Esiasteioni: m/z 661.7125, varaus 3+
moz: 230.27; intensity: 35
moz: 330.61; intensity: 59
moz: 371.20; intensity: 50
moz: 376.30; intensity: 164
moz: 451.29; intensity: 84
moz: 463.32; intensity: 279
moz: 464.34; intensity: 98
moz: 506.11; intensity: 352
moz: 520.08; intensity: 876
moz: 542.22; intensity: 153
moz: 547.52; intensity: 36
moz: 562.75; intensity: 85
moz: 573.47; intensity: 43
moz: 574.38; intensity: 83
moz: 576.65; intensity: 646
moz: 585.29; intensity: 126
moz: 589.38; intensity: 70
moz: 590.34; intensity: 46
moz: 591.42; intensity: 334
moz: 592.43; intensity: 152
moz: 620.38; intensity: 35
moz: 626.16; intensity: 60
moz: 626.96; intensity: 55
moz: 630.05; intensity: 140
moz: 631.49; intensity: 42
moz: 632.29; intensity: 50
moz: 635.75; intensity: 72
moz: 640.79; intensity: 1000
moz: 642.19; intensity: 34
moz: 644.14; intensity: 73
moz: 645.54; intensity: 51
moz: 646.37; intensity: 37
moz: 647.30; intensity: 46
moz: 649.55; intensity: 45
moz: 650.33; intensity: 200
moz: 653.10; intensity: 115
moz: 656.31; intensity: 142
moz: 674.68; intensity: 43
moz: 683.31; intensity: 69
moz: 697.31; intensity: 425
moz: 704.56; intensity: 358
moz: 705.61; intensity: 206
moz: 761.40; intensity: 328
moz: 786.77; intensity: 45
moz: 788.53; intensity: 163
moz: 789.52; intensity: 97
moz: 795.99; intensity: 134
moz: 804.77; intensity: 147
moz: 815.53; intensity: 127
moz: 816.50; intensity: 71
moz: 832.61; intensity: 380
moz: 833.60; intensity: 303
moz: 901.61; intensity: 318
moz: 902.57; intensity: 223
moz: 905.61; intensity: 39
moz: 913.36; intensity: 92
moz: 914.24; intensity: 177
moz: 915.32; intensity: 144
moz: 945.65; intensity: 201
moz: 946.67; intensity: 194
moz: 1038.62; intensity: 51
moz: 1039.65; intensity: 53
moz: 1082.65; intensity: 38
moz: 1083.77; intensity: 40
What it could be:
1. (+229.16)-C(+57.02)QAAQLHLQLQSK(+229.16), probability 0.99
Chemical formula: C80[13C]8H149N23[15N]2O24S | Calculated monoisotopic mass: 1982.1137 Da | Error: +1.0 ppm | Backbone bonds with an ion: 8 of 12 | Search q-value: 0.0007 | Neutral mass: 1982.116 Da
Marked peaks:
  640.79 b9(2+)
  520.08 b7(2+)
  576.65 b8(2+)
  697.31 b10(2+)
  832.61 y5
  704.56 y4
  591.42 y3
  761.40 b11(2+)
  901.61 b6
  463.32 y2
  902.57 b6 isotope
  705.61 y4 isotope
  945.65 y6
  376.30 y1
  788.53 b5 or y12-H2O(2+)
  542.22 y7(2+)
  592.43 y3 isotope
  804.77 b12(2+)
  815.53 y5-NH3
  464.34 y2 isotope
  451.29 b6(2+)
  574.38 y3-NH3
  816.50 y5-NH3 isotope
  589.38 b3
  1038.62 b7
  573.47 y3-H2O
  631.49 b9-H2O(2+)
  1082.65 y7

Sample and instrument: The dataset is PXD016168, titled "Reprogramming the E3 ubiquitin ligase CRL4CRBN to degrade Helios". Organism of origin: Homo sapiens. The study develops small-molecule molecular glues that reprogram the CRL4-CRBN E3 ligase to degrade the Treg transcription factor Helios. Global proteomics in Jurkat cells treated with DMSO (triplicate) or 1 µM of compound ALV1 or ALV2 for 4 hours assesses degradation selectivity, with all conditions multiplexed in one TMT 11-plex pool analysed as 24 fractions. Sample conditions: run type: fraction series; strain: Jurkat; material: cells; health: T-cell acute lymphoblastic leukemia cell line; time: 4 hours; tmt channels: vehicle (DMSO) x3, ALV1 1 µM, ALV2 1 µM; fraction: 18. The digest was prepared with trypsin. The measurements used Orbitrap Fusion Lumos as the mass spectrometer and CID for fragmentation. Low-resolution MS/MS; allow 0.5 m/z on fragment masses.